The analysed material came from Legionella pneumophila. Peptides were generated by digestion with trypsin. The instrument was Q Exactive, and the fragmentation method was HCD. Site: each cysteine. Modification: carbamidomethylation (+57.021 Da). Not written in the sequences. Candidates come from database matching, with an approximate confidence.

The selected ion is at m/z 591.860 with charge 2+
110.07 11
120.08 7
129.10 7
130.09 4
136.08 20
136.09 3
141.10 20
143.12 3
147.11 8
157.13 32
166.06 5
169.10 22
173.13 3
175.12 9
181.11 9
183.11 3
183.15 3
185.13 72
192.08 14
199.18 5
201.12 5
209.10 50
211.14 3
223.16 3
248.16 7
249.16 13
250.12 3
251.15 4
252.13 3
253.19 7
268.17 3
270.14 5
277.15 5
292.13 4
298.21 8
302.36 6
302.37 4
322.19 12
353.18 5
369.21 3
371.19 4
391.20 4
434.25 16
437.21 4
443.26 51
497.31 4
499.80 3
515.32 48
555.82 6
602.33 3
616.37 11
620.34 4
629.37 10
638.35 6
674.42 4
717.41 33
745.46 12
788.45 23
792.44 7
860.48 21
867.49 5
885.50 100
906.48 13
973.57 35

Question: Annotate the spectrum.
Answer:
129.10  y1-H2O
130.09  y1-NH3
141.10  internal-PA-CO
147.11  y1
157.13  a2
169.10  internal-PA
183.15  internal-IP-CO
185.13  b2
211.14  internal-IP
248.16  y2
252.13  internal-PAT-H2O
268.17  internal-PGI
270.14  internal-PAT
298.21  b3
369.21  internal-TPGI
371.19  internal-PATT
434.25  y9-H2O++
443.26  y9++
497.31  y5-H2O
499.80  y10++
515.32  y5
616.37  y6
717.41  y7
788.45  y8
867.49  y9-H2O
885.50  y9

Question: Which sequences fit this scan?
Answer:
- ALIPATTPGITK | near certain

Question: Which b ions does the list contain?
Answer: b2 and b3.

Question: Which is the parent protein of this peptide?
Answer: Acyl-coenzyme A dehydrogenase (yafH, A0A378K5Q8), residues 317 to 328 (not unique: other genes encoding it, 5).

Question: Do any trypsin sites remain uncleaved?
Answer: It has none.

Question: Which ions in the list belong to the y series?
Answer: y1, y2, y5, y6, y7, y8, y9 and y10.